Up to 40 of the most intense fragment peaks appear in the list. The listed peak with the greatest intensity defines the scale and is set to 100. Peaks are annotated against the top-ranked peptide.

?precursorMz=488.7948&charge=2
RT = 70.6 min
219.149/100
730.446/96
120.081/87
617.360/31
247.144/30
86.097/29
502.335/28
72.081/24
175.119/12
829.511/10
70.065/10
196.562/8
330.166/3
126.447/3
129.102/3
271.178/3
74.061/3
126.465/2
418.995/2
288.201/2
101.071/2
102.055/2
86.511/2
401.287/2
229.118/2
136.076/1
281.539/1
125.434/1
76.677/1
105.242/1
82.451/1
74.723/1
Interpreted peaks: 175.119 -> y1, 288.201 -> y2, 401.287 -> y3, 502.335 -> y4, 617.360 -> y5, 730.446 -> y6, 829.511 -> y7, 247.144 -> b2, 271.178 -> y2-NH3, 219.149 -> a2, 229.118 -> internal-LD, 330.166 -> internal-LDT, 72.081 -> immonium V, 74.061 -> immonium T, 86.097 -> immonium L/I, 120.081 -> immonium F
Candidate sequences:
1. FVLDTILR (prob. 99%)
Monoisotopic mass: 975.5753 Da | Explained intensity: 91% | Protein: HECT-type E3 ubiquitin transferase (SMACR_06263, A0A8S8ZDN5) | Protein positions: 2199-2206 | Protein's organism: Sordaria macrospora | Measured neutral mass: 975.575 Da | Order not shown by the fragments: none

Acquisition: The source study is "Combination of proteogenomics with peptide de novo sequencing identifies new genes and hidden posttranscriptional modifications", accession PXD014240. Sample organism: Sordaria macrospora. The protease used was trypsin.